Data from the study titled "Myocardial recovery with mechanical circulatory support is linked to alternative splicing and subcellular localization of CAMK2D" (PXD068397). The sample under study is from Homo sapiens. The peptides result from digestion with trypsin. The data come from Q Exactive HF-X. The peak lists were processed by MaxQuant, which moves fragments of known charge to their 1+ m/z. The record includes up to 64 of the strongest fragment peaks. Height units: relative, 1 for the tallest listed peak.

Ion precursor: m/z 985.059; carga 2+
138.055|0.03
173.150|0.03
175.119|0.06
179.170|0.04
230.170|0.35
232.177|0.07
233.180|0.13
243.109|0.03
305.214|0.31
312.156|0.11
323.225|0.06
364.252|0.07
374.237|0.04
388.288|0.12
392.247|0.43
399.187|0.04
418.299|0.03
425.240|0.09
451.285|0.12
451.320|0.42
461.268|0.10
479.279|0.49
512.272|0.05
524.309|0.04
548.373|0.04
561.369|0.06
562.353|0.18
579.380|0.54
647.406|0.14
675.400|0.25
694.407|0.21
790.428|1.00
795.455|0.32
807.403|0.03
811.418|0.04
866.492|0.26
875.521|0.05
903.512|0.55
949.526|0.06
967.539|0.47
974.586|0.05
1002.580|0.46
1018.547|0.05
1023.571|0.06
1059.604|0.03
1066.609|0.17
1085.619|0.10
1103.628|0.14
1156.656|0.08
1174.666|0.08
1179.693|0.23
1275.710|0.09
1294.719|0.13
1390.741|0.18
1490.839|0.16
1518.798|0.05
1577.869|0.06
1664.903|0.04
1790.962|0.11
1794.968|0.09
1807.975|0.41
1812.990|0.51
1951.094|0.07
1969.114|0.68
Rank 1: (tmtpro)-SSPVDLVTATDQK(tmtpro), probability 99%
Calculated mass: 1968.1025 Da | Bond coverage: 11 of 12
Identified fragments:
138.055|0.03 "?"
173.150|0.03 "?"
175.119|0.06 "?"
179.170|0.04 "?"
230.170|0.35 "?"
232.177|0.07 "?"
233.180|0.13 "?"
243.109|0.03 "?"
305.214|0.31 "whole tag"
312.156|0.11 "PVD internal"
323.225|0.06 "?"
364.252|0.07 "a1+"
374.237|0.04 "?"
388.288|0.12 "?"
392.247|0.43 "b1+"
399.187|0.04 "SPVD internal"
418.299|0.03 "?"
425.240|0.09 "PVDL internal"
451.285|0.12 "a2+"
451.320|0.42 "y1+"
461.268|0.10 "b2-H2O+"
479.279|0.49 "b2+"
512.272|0.05 "?"
524.309|0.04 "PVDLV internal"
548.373|0.04 "?"
561.369|0.06 "y2-H2O+"
562.353|0.18 "y2-NH3+"
579.380|0.54 "y2+"
647.406|0.14 "a4+"
675.400|0.25 "b4+"
694.407|0.21 "y3+"
790.428|1.00 "b5+"
795.455|0.32 "y4+"
807.403|0.03 "?"
811.418|0.04 "?"
866.492|0.26 "y5+"
875.521|0.05 "a6+"
903.512|0.55 "b6+"
949.526|0.06 "y6-H2O+"
967.539|0.47 "y6+"
974.586|0.05 "a7+"
1002.580|0.46 "b7+"
1018.547|0.05 "?"
1023.571|0.06 "?"
1059.604|0.03 "?"
1066.609|0.17 "y7+"
1085.619|0.10 "b8-H2O+"
1103.628|0.14 "b8+"
1156.656|0.08 "b9-H2O+"
1174.666|0.08 "b9+"
1179.693|0.23 "y8+"
1275.710|0.09 "b10+"
1294.719|0.13 "y9+"
1390.741|0.18 "b11+"
1490.839|0.16 "y11+"
1518.798|0.05 "b12+"
1577.869|0.06 "y12+"
1664.903|0.04 "?"
1790.962|0.11 "?"
1794.968|0.09 "?"
1807.975|0.41 "?"
1812.990|0.51 "?"
1951.094|0.07 "?"
1969.114|0.68 "precursor+"